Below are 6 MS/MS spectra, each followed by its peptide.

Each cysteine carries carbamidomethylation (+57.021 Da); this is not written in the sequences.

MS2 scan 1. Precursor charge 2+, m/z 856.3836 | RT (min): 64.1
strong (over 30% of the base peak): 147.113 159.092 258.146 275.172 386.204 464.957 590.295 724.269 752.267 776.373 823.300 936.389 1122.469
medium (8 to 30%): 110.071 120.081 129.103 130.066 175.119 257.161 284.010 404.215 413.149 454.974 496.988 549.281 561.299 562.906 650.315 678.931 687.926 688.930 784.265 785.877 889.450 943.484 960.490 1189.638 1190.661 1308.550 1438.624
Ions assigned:
- b8, 936.389
- b7, 823.300
- y5, 776.373
- b6, 752.267
- imm(W), 159.092
- y2-NH3, 258.146
- y4, 590.295
- b9, 1122.469
- y3-H2O, 386.204
- y2, 275.172
- a6, 724.269
- y1, 147.113
- imm(H), 110.071
- y1-H2O, 129.103
- y8²⁺, 549.281
- y7, 960.490
- y2-H2O, 257.161
- b10, 1308.550
- y3, 404.215
- y6, 889.450
- b3, 413.149
- y10²⁺, 650.315
ID: (-17.03)-QDWSDHAIWWEQK
P(correct): 99%
Error: +5.8 ppm

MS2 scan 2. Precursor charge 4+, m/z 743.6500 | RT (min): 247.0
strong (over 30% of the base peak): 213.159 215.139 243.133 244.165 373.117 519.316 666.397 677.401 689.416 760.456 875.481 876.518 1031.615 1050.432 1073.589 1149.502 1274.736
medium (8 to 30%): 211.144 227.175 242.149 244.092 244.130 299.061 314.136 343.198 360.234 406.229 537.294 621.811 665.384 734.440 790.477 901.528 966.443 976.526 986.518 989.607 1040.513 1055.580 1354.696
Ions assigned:
- y11, 1073.589
- a2, 215.139
- y7, 689.416
- b2, 243.133
- y9, 875.481
- y8, 760.456
- y5, 519.316
- y4, 406.229
- internal DAG, 244.092
- y11²⁺, 537.294
- y10, 976.526
- internal IL, 227.175
- internal PTD, 314.136
- internal DK, 244.130
- b11, 1354.696
- y11-H2O, 1055.580
- internal AGI, 242.149
ID: EIDKNDHLYILLSTLEPTDAGILGTTK isolated at M+1
P(correct): 85%
Competing matches: EIDKN(+0.98)DHLYILLSTLEPTDAGILGTTK (confidence 5%)

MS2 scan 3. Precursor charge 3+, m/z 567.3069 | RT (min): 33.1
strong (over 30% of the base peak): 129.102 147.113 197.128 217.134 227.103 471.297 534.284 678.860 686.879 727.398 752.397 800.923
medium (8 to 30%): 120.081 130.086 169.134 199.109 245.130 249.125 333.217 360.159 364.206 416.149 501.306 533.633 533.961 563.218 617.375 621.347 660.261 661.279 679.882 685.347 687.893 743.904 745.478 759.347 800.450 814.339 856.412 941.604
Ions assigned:
- y15³⁺, 534.284
- y14²⁺, 752.397
- y13²⁺, 678.860
- y1-H2O, 129.102
- b2, 197.128
- y9²⁺, 471.297
- y1, 147.113
- y15²⁺, 800.923
- a2, 169.134
- internal PFN(+0.98)GQD, 660.261
- y12²⁺, 621.347
- imm(F), 120.081
- y3, 333.217
- y1-NH3, 130.086
- internal PFN(+0.98), 360.159
ID: VPFN(+0.98)GQDPVKGQVSVK
P(correct): 90%
Error: +2.8 ppm

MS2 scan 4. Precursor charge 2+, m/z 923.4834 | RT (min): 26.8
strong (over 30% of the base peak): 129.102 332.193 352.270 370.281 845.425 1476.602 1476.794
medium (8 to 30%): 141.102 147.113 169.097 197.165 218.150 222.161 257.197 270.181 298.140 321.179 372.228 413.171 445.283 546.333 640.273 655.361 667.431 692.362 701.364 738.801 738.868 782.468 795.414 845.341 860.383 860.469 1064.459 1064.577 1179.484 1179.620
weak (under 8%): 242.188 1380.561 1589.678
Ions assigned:
- b3, 370.281
- y1-H2O, 129.102
- b3-H2O, 352.270
- y3, 332.193
- b2, 257.197
- internal PAE, 298.140
- y2, 218.150
- y1, 147.113
ID: KKLPAEN(+0.98)GSSSAETLNAK
P(correct): 90%
Error: +2.3 ppm

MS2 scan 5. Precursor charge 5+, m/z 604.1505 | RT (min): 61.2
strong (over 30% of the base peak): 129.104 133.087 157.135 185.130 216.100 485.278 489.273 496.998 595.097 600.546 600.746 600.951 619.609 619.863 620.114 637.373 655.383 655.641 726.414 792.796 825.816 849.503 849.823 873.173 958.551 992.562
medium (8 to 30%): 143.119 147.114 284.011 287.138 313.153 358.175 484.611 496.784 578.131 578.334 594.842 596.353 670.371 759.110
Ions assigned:
- y23³⁺, 792.796
- y11, 992.562
- parent-NH3⁵⁺ M+1, 600.951
- b2, 185.130
- y24³⁺, 825.816
- y25³⁺, 849.503
- a2, 157.135
- y1-H2O, 129.104
- parent-NH3⁵⁺, 600.746
- internal TN, 216.100
- y5, 485.278
- y15²⁺, 726.414
- parent-H2O⁵⁺, 600.546
- y26³⁺, 873.173
- y11²⁺, 496.784
- internal ATN, 287.138
- y1, 147.114
- y22³⁺, 759.110
- internal ATNA, 358.175
- y15³⁺, 484.611
- y13²⁺, 596.353
ID: LATNAAVTVLRVDQIIM(+15.99)AKPAGGPKPPSGK
P(correct): 90%
Error: +8.5 ppm

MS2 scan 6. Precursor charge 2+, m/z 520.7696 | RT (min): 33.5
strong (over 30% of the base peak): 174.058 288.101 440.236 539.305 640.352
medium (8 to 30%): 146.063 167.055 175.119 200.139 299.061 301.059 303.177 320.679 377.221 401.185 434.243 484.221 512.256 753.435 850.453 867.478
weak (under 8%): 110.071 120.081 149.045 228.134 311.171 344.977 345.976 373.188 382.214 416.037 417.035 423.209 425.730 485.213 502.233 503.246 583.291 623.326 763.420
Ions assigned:
- y5, 640.352
- b2, 288.101
- y4, 539.305
- y3, 440.236
- b1, 174.058
- y7, 867.478
- y6, 753.435
- a1, 146.063
- y2, 303.177
- parent-NH3²⁺, 512.256
- y1, 175.119
- internal NL-CO, 200.139
- y7²⁺, 434.243
- b4-H2O, 484.221
- y7-NH3, 850.453
- y6²⁺, 377.221
- b3, 401.185
- y5²⁺, 320.679
- a3, 373.188
- y7-NH3²⁺, 425.730
- b4, 502.233
- internal NL, 228.134
- y5-NH3, 623.326
- y3-NH3, 423.209
- b5-H2O, 583.291
- imm(H), 110.071
ID: (+42.01)-MNLTVHQR
P(correct): 99%
Error: +1.3 ppm

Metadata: The material is from Homo sapiens. Protease used: trypsin. Fragmentation was carried out by HCD.